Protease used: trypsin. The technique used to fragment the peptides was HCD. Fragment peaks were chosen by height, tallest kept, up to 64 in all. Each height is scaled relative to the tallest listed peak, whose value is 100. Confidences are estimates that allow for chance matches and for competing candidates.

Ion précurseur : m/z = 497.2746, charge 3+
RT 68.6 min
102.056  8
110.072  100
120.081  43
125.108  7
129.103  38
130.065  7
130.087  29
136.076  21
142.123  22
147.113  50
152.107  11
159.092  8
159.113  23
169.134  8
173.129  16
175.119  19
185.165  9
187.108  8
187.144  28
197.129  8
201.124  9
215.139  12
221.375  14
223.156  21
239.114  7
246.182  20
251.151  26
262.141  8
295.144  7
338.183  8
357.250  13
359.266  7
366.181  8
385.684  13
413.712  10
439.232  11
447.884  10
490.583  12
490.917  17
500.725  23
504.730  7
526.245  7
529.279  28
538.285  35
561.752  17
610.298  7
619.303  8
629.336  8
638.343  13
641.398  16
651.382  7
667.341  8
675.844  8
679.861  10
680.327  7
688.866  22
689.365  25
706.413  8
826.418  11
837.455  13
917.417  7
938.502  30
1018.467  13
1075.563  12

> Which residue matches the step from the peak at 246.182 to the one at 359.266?
With a residue mass of 113.084, leucine or isoleucine (L/I) matches the gap of 113.084.

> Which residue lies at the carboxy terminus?
K, that is, lysine.

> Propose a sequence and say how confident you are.
LTSLHTMEFALVK
Confidence: confident, 99%
Lower-ranked matches: none

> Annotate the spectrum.
147.113,y1
246.182,y2
359.266,y3
706.413,y6
837.455,y7
938.502,y8
1075.563,y9
538.285,y9^2+
638.343,y11^2+
688.866,y12^2+
215.139,b2
129.103,y1-H2O
130.087,y1-NH3
529.279,y9-H2O^2+
629.336,y11-H2O^2+
679.861,y12-H2O^2+
197.129,b2-H2O
187.144,a2
173.129,internal SL-CO
201.124,internal SL
223.156,internal LH-CO
239.114,internal HT
251.151,internal LH
338.183,internal SLH
439.232,internal TSLH
102.056,E immonium
110.072,H immonium
120.081,F immonium
689.365,y12^2+ M+1

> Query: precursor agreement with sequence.
The mass error is +0.6 ppm, as the calculated m/z is 497.2743.

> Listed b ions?
b2.

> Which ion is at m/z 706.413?
At m/z 706.413 the ion is y6, which denotes the last 6 residues (EFALVK), charge 1+.

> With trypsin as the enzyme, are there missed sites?
It has none.